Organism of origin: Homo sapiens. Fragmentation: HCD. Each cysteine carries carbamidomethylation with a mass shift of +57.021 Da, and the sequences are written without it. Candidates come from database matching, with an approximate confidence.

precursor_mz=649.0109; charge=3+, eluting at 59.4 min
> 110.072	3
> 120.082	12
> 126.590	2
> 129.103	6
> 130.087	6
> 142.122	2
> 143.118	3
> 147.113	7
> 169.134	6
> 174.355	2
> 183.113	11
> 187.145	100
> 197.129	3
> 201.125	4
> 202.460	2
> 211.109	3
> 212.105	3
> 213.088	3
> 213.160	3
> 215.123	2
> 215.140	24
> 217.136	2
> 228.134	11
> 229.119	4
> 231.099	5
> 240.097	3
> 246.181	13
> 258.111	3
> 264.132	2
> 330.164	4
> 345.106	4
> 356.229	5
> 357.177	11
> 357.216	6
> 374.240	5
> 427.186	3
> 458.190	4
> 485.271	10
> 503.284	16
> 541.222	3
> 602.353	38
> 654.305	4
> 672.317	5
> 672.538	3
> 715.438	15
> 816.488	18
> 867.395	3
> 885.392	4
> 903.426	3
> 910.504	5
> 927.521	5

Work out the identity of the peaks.
129.103 y1-H2O
130.087 y1-NH3
147.113 y1
187.145 a2
197.129 b2-H2O
201.125 int(LD-CO)
213.088 int(TE-H2O)
213.160 int(IV)
215.140 b2
228.134 int(NL)
229.119 int(LD)
231.099 int(TE)
240.097 int(EQ-H2O)
246.181 y2
258.111 int(EQ)
330.164 b3
345.106 int(DDN)
356.229 y3-H2O
357.177 int(EVQ)
357.216 y3-NH3
374.240 y3
427.186 b4-H2O
458.190 int(LDDN)
485.271 y4-H2O
503.284 y4
541.222 b5-H2O
602.353 y5
654.305 b6-H2O
672.317 b6
715.438 y6
816.488 y7
885.392 b8-NH3
927.521 y8-NH3

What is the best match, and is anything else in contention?
#1 TLDDNLTEVQTIVEQVK, confident

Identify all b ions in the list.
b2, b3 and b6.

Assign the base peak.
The identity of the m/z 187.145 peak is a2: the first 2 residues (TL), charge 1+, minus CO.

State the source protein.
Glucokinase regulatory protein (GCKR, Q14397), residues 411 to 427.